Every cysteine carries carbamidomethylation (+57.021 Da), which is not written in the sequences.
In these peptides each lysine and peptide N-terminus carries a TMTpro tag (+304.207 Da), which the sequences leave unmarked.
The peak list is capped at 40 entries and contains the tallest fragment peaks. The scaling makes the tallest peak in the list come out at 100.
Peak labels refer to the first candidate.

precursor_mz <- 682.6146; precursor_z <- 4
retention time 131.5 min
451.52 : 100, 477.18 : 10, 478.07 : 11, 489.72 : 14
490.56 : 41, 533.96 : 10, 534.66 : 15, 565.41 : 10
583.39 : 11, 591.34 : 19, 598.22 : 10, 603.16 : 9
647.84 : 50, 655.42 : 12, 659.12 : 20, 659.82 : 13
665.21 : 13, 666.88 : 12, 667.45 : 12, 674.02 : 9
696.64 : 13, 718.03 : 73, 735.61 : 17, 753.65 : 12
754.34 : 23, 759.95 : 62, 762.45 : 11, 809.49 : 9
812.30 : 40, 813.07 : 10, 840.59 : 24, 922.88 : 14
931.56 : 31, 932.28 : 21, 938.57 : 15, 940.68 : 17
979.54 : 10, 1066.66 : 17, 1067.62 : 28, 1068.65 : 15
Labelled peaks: 451.52 = y1, 812.30 = b11++, 931.56 = b14-H2O++, 1067.62 = b6, 840.59 = b12++, 735.61 = y4, 940.68 = b14++, 938.57 = b5, 1068.65 = b6 M+1, 753.65 = b10-H2O++, 762.45 = b10++, 809.49 = b4, 603.16 = y9++
ID: EDEMEENLTQVGSILGNLK
Confidence: highly likely, 90%
Molecular formula: C104[13C]14H197N25[15N]4O41S
Monoisotopic mass: 2726.4294 Da
Matched intensity: 38%
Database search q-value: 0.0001
Organism: Mus musculus
Order not fixed by the main ion series: E1-M4, N7-Q10, S13-I14, G16-L18

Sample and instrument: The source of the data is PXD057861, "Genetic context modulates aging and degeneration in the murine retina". Taxon: Mus musculus. The digest was prepared with trypsin. Setup: Orbitrap Eclipse, CID. MS2 resolution: low (0.5 m/z tolerance).